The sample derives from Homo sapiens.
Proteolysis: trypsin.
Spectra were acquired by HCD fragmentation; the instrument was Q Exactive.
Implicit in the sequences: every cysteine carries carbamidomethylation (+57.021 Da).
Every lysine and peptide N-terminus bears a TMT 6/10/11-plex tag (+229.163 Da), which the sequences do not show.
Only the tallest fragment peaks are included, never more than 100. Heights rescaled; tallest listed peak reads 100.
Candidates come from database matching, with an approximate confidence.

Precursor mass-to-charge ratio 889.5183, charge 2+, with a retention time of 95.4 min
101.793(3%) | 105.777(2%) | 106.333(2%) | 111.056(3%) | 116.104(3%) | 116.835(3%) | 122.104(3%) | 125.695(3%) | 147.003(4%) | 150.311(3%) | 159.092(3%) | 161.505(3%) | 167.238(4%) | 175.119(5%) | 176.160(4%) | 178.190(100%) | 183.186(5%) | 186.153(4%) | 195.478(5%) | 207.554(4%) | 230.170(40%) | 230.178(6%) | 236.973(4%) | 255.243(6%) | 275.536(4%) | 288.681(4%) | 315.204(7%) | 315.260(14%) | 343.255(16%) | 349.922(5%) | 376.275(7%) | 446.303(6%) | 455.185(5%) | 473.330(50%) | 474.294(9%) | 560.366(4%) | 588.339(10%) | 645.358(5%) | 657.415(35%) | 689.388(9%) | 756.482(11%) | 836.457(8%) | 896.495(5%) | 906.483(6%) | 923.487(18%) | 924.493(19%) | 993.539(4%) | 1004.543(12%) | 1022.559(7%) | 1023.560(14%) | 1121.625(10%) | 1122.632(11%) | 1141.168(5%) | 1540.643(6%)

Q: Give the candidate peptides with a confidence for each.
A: IMNTFSVVPSPK
Confidence: 99%
Competing matches: none

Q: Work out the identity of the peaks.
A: {"230.17": "cleaved tag", "315.26": "a1", "343.26": "b1", "376.28": "y1", "446.30": "a2", "473.33": "y2", "474.29": "b2", "560.37": "y3", "588.34": "b3", "657.42": "y4", "689.39": "b4", "756.48": "y5", "836.46": "b5", "923.49": "b6", "924.49": "b6 M+1", "1004.54": "b7-H2O", "1022.56": "b7", "1121.63": "b8", "1122.63": "b8 M+1"}

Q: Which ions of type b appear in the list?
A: b1, b2, b3, b4, b5, b6, b7 and b8.